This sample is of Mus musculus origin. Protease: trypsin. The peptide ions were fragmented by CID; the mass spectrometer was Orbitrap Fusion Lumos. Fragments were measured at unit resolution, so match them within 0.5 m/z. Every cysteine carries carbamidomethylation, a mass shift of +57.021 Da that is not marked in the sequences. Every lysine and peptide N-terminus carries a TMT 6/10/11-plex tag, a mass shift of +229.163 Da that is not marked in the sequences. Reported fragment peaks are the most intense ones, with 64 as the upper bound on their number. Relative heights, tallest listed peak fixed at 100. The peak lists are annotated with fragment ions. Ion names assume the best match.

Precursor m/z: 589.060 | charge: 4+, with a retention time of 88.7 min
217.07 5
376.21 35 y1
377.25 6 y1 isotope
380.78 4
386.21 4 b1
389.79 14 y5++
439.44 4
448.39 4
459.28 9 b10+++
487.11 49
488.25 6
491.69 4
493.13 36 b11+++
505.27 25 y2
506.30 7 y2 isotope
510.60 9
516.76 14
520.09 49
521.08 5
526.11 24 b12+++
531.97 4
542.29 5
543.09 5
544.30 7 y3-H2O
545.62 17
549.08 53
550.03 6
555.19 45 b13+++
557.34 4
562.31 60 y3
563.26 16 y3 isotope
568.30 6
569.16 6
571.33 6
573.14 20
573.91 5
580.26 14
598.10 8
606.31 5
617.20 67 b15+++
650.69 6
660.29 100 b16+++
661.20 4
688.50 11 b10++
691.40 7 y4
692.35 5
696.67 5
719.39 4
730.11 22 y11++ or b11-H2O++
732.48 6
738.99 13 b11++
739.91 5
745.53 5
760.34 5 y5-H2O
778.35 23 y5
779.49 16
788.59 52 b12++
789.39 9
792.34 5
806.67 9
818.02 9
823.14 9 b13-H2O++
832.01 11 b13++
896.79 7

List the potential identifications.
  RAAETHFGFETVSEGEK: near certain

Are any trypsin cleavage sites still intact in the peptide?
The chain stayed uncut after R1, which makes 1.

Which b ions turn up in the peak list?
b1, b10, b11, b12, b13, b15 and b16.

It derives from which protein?
2-methoxy-6-polyprenyl-1,4-benzoquinol methylase, mitochondrial (Coq5, Q9CXI0), residues 48 to 64; it is shared, with other genes numbering 1.

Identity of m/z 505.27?
m/z 505.27 corresponds to y2, i.e. the last 2 residues (EK), charge 1+.